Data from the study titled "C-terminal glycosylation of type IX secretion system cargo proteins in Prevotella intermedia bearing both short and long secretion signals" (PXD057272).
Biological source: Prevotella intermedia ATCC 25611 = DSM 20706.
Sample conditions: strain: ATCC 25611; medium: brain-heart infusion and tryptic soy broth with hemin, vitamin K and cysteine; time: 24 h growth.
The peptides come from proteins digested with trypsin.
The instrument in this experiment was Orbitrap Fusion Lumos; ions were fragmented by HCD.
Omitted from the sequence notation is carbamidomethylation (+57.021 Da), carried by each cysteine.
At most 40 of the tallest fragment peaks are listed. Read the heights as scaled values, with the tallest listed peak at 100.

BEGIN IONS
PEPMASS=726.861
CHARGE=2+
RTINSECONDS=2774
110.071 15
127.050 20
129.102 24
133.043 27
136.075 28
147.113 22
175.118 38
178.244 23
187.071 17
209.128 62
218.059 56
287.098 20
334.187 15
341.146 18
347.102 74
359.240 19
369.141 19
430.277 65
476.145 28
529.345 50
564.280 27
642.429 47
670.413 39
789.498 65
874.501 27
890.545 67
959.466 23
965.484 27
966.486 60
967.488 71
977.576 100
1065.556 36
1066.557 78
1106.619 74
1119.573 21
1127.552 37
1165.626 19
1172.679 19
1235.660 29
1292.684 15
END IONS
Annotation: {"a1": 133.043, "y1": 175.118, "internal GE": 187.071, "b2": 218.059, "b3": 347.102, "y3": 359.240, "y4": 430.277, "b4": 476.145, "y5": 529.345, "y6": 642.429, "y7": 789.498, "y8": 890.545, "y9": 977.576, "y10": 1106.619, "y11": 1235.660, "y12": 1292.684}
Interpretation: CGEESTFLVAALR (99%)
Elemental formula: C62H101N17O21S
Monoisotopic mass: 1451.7079 Da
Intensity explained: 51%
Backbone bonds with an ion: 11 of 12
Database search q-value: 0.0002
Observed mass: 1451.707 Da
Stretches of unproven order: A11-L12